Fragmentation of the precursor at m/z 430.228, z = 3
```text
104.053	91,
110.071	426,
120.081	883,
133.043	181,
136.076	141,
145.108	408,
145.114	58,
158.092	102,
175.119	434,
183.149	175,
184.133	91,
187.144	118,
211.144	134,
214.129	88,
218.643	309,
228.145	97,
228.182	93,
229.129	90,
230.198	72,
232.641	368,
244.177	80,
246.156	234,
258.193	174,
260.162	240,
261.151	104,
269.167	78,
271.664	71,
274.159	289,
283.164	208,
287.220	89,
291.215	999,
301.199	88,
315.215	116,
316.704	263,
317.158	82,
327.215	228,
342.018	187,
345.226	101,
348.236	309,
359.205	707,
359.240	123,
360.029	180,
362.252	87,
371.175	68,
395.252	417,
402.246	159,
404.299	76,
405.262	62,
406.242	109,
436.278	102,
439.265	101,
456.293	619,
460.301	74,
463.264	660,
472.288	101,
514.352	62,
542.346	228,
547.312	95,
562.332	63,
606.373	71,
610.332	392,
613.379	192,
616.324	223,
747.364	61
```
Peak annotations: 175.119 -> y1, 246.156 -> y2, 359.240 -> y3, 456.293 -> y4, 616.324 -> y5, 747.364 -> y6, 258.193 -> b1, 395.252 -> b2, 271.664 -> b3^2+, 158.092 -> y1-17, 228.145 -> y2-18, 229.129 -> y2-17, 439.265 -> y4-17, 230.198 -> a1, 371.175 -> internal C[Carbamidomethyl]PL, 104.053 -> immonium M, 110.071 -> immonium H, 120.081 -> immonium F, 133.043 -> immonium C(cam), 145.108 -> tag ion
Match: [iTRAQ4plex]-IHFMC[Carbamidomethyl]PLAR
Probability correct: 0.99
Next best: none
Calculated mass: 1287.6702 Da
Share of listed intensity explained: 37%
Backbone bonds with an ion: 8 of 8
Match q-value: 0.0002
Source protein: Testis-expressed protein 264 homolog (Tex264, E9Q137)
Residues: 178-186
Taxon: Mus musculus

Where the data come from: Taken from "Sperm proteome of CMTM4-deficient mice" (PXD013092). The sample under study is from Mus musculus. Sample details: material: sperm; itraq mix: Cmtm4 knockout and wild type. The proteins had been digested by trypsin. Run on Q Exactive.